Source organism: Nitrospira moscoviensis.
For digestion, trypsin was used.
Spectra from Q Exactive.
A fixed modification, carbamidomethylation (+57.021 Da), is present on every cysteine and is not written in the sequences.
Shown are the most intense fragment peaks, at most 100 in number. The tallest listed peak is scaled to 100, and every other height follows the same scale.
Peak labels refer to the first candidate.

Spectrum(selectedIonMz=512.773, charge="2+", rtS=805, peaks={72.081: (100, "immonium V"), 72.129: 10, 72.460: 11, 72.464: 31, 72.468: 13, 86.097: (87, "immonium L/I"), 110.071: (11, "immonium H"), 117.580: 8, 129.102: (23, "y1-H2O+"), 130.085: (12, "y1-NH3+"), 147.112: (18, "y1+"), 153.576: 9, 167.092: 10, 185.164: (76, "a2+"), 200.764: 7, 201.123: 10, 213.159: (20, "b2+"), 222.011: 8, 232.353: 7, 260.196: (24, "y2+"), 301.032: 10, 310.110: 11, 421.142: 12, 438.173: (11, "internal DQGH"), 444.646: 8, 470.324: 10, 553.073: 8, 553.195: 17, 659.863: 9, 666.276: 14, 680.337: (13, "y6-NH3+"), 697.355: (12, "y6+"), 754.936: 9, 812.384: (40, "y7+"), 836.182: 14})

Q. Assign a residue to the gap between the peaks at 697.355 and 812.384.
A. Here the gap is 115.029, a match for aspartate (D) with its residue mass of 115.027.

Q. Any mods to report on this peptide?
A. No, nothing to report.

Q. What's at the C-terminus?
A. Lysine, K.

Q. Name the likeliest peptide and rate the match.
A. VLDQGHDLK
Match confidence: almost certain, 99%

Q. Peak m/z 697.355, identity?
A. mz=697.355; ion=y6+; description=the last 6 residues (QGHDLK), charge 1+